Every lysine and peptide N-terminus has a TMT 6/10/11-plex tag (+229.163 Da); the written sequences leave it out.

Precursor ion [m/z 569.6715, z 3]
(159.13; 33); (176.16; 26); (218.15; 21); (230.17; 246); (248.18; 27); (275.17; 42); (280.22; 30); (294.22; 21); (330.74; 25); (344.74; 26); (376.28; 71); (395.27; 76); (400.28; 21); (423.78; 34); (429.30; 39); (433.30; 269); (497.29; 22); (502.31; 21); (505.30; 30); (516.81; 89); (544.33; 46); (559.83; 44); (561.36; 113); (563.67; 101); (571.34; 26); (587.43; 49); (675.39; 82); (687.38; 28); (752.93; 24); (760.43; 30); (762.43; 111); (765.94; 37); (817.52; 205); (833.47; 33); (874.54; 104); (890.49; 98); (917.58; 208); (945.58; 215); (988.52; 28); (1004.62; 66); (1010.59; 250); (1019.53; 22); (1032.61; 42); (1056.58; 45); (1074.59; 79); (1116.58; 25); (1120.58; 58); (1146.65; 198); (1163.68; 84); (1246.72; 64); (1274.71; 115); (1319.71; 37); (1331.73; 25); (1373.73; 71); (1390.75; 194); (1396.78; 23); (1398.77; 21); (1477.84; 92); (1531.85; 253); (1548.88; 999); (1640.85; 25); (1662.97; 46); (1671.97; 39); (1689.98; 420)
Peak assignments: 230.17 -> intact tag; 294.22 -> b1++; 344.74 -> b2++; 376.28 -> y1+; 433.30 -> y2+; 516.81 -> b6++; 544.33 -> y3-NH3+; 561.36 -> y3+; 563.67 -> parent-H2O+++; 587.43 -> b1+; 675.39 -> y4+; 762.43 -> y5+; 817.52 -> b3+; 833.47 -> y6+; 874.54 -> b4+; 890.49 -> y7+; 917.58 -> a5+; 945.58 -> b5+; 1004.62 -> a6+; 1019.53 -> y8+; 1032.61 -> b6+; 1120.58 -> y9+; 1146.65 -> b7+; 1246.72 -> a8+; 1274.71 -> b8+; 1331.73 -> b9+
Match: KTEGASNQGK
Posterior probability: 99%
Elemental formula: C64[13C]12H130N17[15N]3O23; Theoretical neutral mass: 1705.9931 Da; Precursor mass error: -0.3 ppm; Intensity explained: 44%; Cleavages seen: 9 of 9; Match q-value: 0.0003; From protein: Ribosome-binding protein 1 (RRBP1, Q28298); Protein's organism: Canis lupus; Residues the ladder does not order: none

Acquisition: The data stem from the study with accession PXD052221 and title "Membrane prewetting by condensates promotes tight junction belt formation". Species of origin: Canis lupus familiaris. The protein sample was treated with trypsin for digestion. Spectra from Orbitrap Fusion Lumos.